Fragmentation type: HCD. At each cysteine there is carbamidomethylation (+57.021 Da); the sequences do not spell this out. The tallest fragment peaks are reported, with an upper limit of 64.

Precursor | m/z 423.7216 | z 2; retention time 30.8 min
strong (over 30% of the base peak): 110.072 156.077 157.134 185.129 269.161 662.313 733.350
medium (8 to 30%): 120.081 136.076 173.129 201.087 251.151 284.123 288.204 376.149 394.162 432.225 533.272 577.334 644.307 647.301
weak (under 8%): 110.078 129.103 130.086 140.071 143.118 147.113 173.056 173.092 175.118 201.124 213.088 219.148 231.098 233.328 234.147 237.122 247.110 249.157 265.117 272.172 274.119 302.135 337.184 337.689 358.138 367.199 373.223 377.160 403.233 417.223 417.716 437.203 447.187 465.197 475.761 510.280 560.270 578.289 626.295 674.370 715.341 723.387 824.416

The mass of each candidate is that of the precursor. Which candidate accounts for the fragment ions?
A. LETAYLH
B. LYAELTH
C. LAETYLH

C fits best.

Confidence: 99%
Interpreted peaks: imm H at 110.072, imm Y at 136.076, y1 at 156.077, a2 at 157.134, int AE-CO at 173.092, b2 at 185.129, int AE at 201.087, int ET-H2O at 213.088, int ET at 231.098, int TY-CO at 237.122, int TY-H2O at 247.110, y2-H2O at 251.151, int TY at 265.117, y2 at 269.161, int AET-H2O at 284.123, int AET at 302.135, int ETY-H2O at 376.149, int ETY at 394.162, y3 at 432.225, int AETY at 465.197, y4 at 533.272, b5-H2O at 560.270, b5 at 578.289, y5-H2O at 644.307, y5 at 662.313, y6-H2O at 715.341, y6 at 733.350